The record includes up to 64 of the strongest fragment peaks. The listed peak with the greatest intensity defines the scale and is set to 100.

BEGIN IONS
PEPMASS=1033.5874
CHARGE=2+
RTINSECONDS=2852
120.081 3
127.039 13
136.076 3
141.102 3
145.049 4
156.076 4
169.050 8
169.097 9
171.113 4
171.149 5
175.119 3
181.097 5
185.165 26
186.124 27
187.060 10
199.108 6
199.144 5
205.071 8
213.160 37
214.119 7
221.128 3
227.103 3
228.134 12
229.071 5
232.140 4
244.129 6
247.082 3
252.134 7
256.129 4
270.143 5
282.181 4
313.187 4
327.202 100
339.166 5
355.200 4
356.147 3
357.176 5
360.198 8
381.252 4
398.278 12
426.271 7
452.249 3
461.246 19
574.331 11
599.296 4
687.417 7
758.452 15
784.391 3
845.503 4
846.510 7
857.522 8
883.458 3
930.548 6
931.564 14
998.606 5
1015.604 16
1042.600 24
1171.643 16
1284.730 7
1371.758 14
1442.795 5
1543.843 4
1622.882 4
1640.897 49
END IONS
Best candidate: VINVPTASLEGQVALITGAGR - confident
Calculated mass: 2065.1532 Da; Matched intensity: 71%; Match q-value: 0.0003; Source protein: NAD(P)-binding protein (AA0117_g7336, A0A177DDN8); Position in protein: 2-22; Precursor neutral mass: 2065.160 Da; Order taken from the database: V1-I2, G11-Q12, G18-A19
Peak assignments: 175.12 -> y1; 232.14 -> y2; 360.20 -> y4; 461.25 -> y5; 574.33 -> y6; 687.42 -> y7; 758.45 -> y8; 857.52 -> y9; 1042.60 -> y11; 1171.64 -> y12; 1284.73 -> y13; 1371.76 -> y14; 1442.80 -> y15; 1543.84 -> y16; 1640.90 -> y17; 213.16 -> b2; 327.20 -> b3; 426.27 -> b4; 1622.88 -> y17-H2O; 185.17 -> a2; 398.28 -> a4; 171.11 -> int. VA; 181.10 -> int. PT-H2O; 186.12 -> int. NV-CO; 199.11 -> int. PT; 214.12 -> int. NV; 228.13 -> int. IN; 252.13 -> int. PTA-H2O; 270.14 -> int. PTA; 357.18 -> int. PTAS

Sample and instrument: Experimental condition: organism: Alternaria alternata; material: resting conidia. The digest was prepared with trypsin. Mass spectrometer used: Q Exactive.